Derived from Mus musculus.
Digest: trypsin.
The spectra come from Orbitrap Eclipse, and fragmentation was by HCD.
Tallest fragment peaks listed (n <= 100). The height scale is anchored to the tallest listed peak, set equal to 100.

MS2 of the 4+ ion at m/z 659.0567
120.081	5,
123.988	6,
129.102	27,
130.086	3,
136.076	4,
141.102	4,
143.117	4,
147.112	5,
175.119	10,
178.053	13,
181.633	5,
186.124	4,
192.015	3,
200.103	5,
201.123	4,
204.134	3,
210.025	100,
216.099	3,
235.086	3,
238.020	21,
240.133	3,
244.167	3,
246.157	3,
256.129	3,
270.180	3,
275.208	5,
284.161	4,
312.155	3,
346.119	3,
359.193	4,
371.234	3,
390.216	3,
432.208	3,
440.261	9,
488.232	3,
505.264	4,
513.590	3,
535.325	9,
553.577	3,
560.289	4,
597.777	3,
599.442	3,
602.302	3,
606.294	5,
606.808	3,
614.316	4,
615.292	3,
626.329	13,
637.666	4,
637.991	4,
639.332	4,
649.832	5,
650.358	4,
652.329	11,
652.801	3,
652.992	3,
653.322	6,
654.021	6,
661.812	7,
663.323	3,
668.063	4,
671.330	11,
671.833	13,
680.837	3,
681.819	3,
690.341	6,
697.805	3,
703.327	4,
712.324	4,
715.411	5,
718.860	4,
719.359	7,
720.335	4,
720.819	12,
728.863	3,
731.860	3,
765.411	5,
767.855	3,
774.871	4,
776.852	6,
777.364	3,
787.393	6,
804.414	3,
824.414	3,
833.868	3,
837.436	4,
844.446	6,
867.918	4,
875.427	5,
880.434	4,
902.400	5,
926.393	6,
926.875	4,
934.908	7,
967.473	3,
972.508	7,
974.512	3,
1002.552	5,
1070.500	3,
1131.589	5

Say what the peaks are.
120.081 [F immonium] | 129.102 [y1-H2O] | 130.086 [y1-NH3] | 147.112 [y1] | 200.103 [b2] | 359.193 [y3-H2O] | 432.208 [y7-NH3++] | 488.232 [y4-NH3] | 505.264 [y4] | 597.777 [b10++] | 652.329 [y5] | 652.801 [b11-H2O++] | 661.812 [b11++] | 703.327 [b12-H2O++] | 712.324 [b12++] | 720.335 [y12++] | 765.411 [y6] | 767.855 [b13-H2O++] | 776.852 [b13++] | 833.868 [b14++] | 880.434 [y7] | 926.393 [b16-NH3++] | 934.908 [b16++] | 967.473 [y8]

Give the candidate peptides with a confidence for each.
AQLHEERQDSQTENSDIFQETK (almost certain, 99%)

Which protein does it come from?
Thyroid hormone receptor interactor 11 (Trip11, B2RY51), residues 974 to 995.